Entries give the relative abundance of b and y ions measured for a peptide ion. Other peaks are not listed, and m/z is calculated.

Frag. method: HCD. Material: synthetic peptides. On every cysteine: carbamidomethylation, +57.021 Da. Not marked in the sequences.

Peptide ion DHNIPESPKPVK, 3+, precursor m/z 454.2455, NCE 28
(147.113 : 0.25) <y1>
(246.181 : 0.02) <y2>
(253.093 : 0.73) <b2>
(284.694 : 0.23) <y5^2>
(289.140 : 0.09) <b5^2>
(328.211 : 0.41) <y6^2>
(343.234 : 0.32) <y3>
(353.661 : 0.05) <b6^2>
(367.136 : 0.45) <b3>
(441.258 : 0.68) <y8^2>
(471.329 : 0.07) <y4>
(480.220 : 1.00) <b4>
(497.800 : 0.11) <y9^2>
(554.822 : 0.09) <y10^2>
(558.278 : 0.05) <b10^2>
(568.382 : 0.39) <y5>
(577.273 : 0.05) <b5>
(607.812 : 0.11) <b11^2>
(655.414 : 0.27) <y6>
(706.315 : 0.25) <b6>
(784.456 : 0.11) <y7>
(793.348 : 0.07) <b7>
(881.509 : 0.39) <y8>

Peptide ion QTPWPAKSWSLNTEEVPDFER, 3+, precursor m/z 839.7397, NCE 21
(230.114 : 0.43) <b2>
(332.158 : 0.09) <y5^2>
(513.246 : 0.09) <b4>
(561.259 : 0.04) <y9^2>
(618.281 : 0.04) <y10^2>
(663.310 : 1.00) <y5>
(749.378 : 0.09) <b13^2>
(762.378 : 0.26) <y6>
(811.378 : 0.09) <y13^2>
(813.899 : 0.13) <b14^2>
(878.420 : 0.13) <b15^2>
(891.421 : 0.35) <y7>
(918.942 : 0.09) <y15^2>
(927.955 : 0.22) <b16^2>
(1002.987 : 0.48) <y17^2>
(1020.463 : 0.22) <y8>
(1121.511 : 0.17) <y9>
(1144.553 : 0.87) <y19^2>
(1235.554 : 0.09) <y10>

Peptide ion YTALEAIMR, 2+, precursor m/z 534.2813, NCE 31
(175.119 : 0.12) <y1>
(265.118 : 0.24) <b2>
(306.159 : 0.06) <y2>
(336.155 : 0.07) <b3>
(366.707 : 0.02) <y6^2>
(402.226 : 0.02) <y7^2>
(419.243 : 0.07) <y3>
(449.239 : 0.02) <b4>
(490.281 : 0.32) <y4>
(619.323 : 0.52) <y5>
(732.407 : 0.40) <y6>
(803.444 : 1.00) <y7>
(904.492 : 0.26) <y8>

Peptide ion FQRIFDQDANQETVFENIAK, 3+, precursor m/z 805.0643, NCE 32
(147.113 : 0.16) <y1>
(218.150 : 0.26) <y2>
(276.134 : 0.11) <b2>
(331.234 : 0.12) <y3>
(361.198 : 0.02) <y6^2>
(404.211 : 0.06) <b6^2>
(410.732 : 0.01) <y7^2>
(432.235 : 0.26) <b3>
(445.277 : 0.30) <y4>
(468.240 : 0.04) <b7^2>
(525.754 : 0.25) <b8^2>
(545.319 : 0.23) <b4>
(561.272 : 0.07) <b9^2>
(574.320 : 0.27) <y5>
(618.294 : 0.11) <b10^2>
(682.323 : 0.19) <b11^2>
(692.388 : 0.36) <b5>
(721.388 : 1.00) <y6>
(746.844 : 0.06) <b12^2>
(797.368 : 0.03) <b13^2>
(807.415 : 0.63) <b6>
(820.456 : 0.41) <y7>
(861.402 : 0.03) <y15^2>
(921.504 : 0.77) <y8>
(935.473 : 0.21) <b7>
(1050.500 : 0.90) <b8>
(1069.529 : 0.02) <y18^2>
(1121.537 : 0.41) <b9>
(1178.605 : 0.11) <y10>
(1235.580 : 0.31) <b10>
(1292.648 : 0.09) <y11>
(1363.639 : 0.07) <b11>
(1492.682 : 0.02) <b12>

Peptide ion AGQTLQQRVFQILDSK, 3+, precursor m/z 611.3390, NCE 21
(129.066 : 0.07) <b2>
(234.145 : 0.16) <y2>
(257.124 : 0.14) <b3>
(349.172 : 0.02) <y3>
(358.172 : 0.11) <b4>
(425.737 : 0.02) <y7^2>
(442.241 : 0.05) <b8^2>
(462.256 : 0.04) <y4>
(471.256 : 0.08) <b5>
(491.775 : 0.11) <b9^2>
(553.322 : 0.08) <y9^2>
(565.309 : 0.07) <b10^2>
(575.340 : 0.06) <y5>
(599.315 : 0.05) <b6>
(617.351 : 0.21) <y10^2>
(629.339 : 0.08) <b11^2>
(681.380 : 0.56) <y11^2>
(685.881 : 0.06) <b12^2>
(703.398 : 0.08) <y6>
(727.373 : 0.02) <b7>
(737.922 : 0.41) <y12^2>
(742.423 : 0.02) <b13^2>
(788.446 : 1.00) <y13^2>
(799.936 : 0.09) <b14^2>
(843.452 : 0.02) <b15^2>
(850.467 : 0.14) <y7>
(852.476 : 0.16) <y14^2>
(880.986 : 0.13) <y15^2>
(949.535 : 0.03) <y8>
(982.543 : 0.02) <b9>
(1129.611 : 0.01) <b10>

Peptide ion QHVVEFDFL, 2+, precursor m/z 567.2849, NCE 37
(132.102 : 0.53) <y1>
(266.125 : 0.73) <b2>
(279.170 : 0.41) <y2>
(297.156 : 0.02) <b5^2>
(365.193 : 1.00) <b3>
(464.262 : 0.22) <b4>
(593.304 : 0.32) <b5>
(740.373 : 0.09) <b6>
(855.400 : 0.12) <b7>
(1002.468 : 0.01) <b8>

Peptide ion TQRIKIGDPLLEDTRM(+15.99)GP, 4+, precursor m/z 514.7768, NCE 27
(116.071 : 0.11) <y1>
(173.092 : 0.05) <y2>
(230.114 : 0.02) <b2>
(289.142 : 0.02) <y5^2>
(320.127 : 0.02) <y3>
(337.198 : 0.03) <b9^3>
(346.655 : 0.03) <y6^2>
(386.215 : 0.02) <b3>
(399.253 : 0.01) <b7^2>
(411.177 : 0.02) <y7^2>
(456.767 : 0.24) <b8^2>
(467.719 : 0.06) <y8^2>
(476.229 : 0.05) <y4>
(499.299 : 0.07) <b4>
(505.293 : 0.28) <b9^2>
(561.835 : 1.00) <b10^2>
(577.276 : 0.12) <y5>
(579.660 : 0.04) <b15^3>
(618.377 : 0.24) <b11^2>
(627.394 : 0.01) <b5>
(628.672 : 0.03) <b16^3>
(647.679 : 0.06) <b17^3>
(682.898 : 0.03) <b12^2>
(692.303 : 0.23) <y6>
(740.412 : 0.03) <b13^2>
(821.346 : 0.20) <y7>
(912.526 : 0.03) <b8>
(934.430 : 0.06) <y8>

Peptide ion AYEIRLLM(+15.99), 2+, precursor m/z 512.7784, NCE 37
(166.053 : 0.92) <y1>
(235.108 : 0.48) <b2>
(279.137 : 0.18) <y2>
(364.150 : 0.07) <b3>
(548.323 : 0.21) <y4>
(633.336 : 0.26) <b5>
(661.407 : 0.62) <y5>
(746.420 : 0.11) <b6>
(790.449 : 1.00) <y6>
(859.504 : 0.11) <b7>
(953.512 : 0.07) <y7>